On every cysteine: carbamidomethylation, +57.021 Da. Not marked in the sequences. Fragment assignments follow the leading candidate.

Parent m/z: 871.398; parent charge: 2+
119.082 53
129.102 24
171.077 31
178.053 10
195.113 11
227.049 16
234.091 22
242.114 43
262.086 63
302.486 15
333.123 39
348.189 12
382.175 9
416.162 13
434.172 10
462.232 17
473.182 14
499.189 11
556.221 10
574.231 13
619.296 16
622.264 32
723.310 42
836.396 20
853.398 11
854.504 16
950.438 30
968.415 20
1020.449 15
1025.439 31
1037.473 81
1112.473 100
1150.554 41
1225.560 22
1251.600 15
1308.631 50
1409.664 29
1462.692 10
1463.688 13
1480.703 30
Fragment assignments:
- y3+, 348.189
- y4+, 462.232
- y5+, 622.264
- y6+, 723.310
- y7+, 836.396
- y8+, 950.438
- y9+, 1037.473
- y10+, 1150.554
- y11+, 1251.600
- y12+, 1308.631
- y13+, 1409.664
- y14+, 1480.703
- b2+, 262.086
- b3+, 333.123
- b4+, 434.172
- y1-H2O+, 129.102
- y9-NH3+, 1020.449
- y14-H2O+, 1462.692
- y14-NH3+, 1463.688
- b4-H2O+, 416.162
- b5-H2O+, 473.182
- b6-H2O+, 574.231
- a2+, 234.091
Best match: TCATGTLSNLTCNNSK
Confidence: firm
Elemental formula: C67H116N22O28S2
Matched intensity: 60%
From protein: Junction plakoglobin (JUP, P14923)
Observed mass: 1740.781 Da

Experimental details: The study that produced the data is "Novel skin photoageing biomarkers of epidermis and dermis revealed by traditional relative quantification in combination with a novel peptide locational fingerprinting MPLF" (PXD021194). Material from Homo sapiens was analysed. Sample details: material: skin epidermis. The protein sample was treated with trypsin for digestion. MS/MS on Q Exactive, fragmentation by HCD.